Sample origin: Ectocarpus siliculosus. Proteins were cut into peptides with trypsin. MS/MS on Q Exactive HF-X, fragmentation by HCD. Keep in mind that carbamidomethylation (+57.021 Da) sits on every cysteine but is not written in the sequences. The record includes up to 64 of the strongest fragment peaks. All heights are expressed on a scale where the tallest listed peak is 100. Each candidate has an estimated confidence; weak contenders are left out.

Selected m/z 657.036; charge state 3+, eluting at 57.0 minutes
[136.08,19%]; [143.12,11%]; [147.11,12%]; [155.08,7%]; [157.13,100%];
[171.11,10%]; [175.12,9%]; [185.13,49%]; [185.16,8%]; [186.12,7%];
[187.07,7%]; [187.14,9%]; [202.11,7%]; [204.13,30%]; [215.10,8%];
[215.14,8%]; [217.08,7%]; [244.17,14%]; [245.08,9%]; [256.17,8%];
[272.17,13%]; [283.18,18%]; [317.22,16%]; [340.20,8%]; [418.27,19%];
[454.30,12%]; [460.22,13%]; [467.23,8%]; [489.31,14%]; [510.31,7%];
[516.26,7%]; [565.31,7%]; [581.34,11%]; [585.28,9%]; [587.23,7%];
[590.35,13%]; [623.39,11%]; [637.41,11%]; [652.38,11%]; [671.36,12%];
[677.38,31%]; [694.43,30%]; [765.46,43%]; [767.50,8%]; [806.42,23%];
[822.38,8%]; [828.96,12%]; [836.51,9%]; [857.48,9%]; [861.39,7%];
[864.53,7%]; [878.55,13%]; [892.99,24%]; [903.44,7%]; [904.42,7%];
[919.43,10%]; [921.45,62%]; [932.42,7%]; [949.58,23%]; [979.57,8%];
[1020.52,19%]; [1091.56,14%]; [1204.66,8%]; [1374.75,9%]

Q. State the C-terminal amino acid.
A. Residue: lysine (K).

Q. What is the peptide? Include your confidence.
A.
* AIAGPGKGILAVDESTATIGK [0.99]

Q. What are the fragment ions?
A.
143.12 GI-CO internal
147.11 y1
155.08 GP internal
157.13 a2
171.11 GI internal
185.13 b2
186.12 y2-H2O
187.14 TI-CO internal
204.13 y2
215.10 VD internal
215.14 TI internal
217.08 ES internal
245.08 DE internal
256.17 b3
283.18 PGK internal
317.22 y3
340.20 GPGK internal
418.27 y4
489.31 y5
590.35 y6
652.38 b8
677.38 y7
765.46 b9
806.42 y8
828.96 y17 2+
857.48 y18 2+
878.55 b10
892.99 y19 2+
903.44 y9-H2O
904.42 y9-NH3
921.45 y9
949.58 b11
1020.52 y10
1091.56 y11
1204.66 y12
1374.75 y14

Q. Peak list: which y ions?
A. y1, y2, y3, y4, y5, y6, y7, y8, y9, y10, y11, y12, y14, y17, y18 and y19.

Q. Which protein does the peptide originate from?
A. Fructose-bisphosphate aldolase (FBA1, D7FNZ9), residues 56 to 76.